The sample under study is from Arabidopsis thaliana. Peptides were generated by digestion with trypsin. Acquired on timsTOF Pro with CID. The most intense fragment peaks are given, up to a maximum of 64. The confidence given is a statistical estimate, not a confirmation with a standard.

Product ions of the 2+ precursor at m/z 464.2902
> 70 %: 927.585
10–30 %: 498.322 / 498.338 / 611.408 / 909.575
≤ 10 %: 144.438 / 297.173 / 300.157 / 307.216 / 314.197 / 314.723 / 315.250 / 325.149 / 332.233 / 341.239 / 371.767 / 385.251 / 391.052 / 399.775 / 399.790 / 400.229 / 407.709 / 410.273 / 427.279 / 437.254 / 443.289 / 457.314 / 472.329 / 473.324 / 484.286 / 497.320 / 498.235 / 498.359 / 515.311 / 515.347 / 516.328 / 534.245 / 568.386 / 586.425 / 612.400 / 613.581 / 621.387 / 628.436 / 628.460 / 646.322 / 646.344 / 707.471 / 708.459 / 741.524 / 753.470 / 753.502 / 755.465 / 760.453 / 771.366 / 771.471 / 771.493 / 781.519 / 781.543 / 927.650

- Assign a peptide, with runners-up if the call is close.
  EGIIALRR, 0.99

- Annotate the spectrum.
  b3 300.157
y2-NH3 314.197
y5^2+ 314.723
y7^2+ 399.775
y3-NH3 427.279
b5 484.286
y4-NH3 498.322
y4 515.347
y5-NH3 611.408
y5 628.436
y6 741.524
b7 753.470
y7-NH3 781.519
prec 927.585

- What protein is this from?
  T-complex protein 1 subunit zeta 1 (CCT6A, Q9M888), residues 311 to 318 (shared; other genes: 1).

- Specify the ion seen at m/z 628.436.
  That's y5 at m/z 628.436, in other words the last 5 residues (IALRR), charge 1+.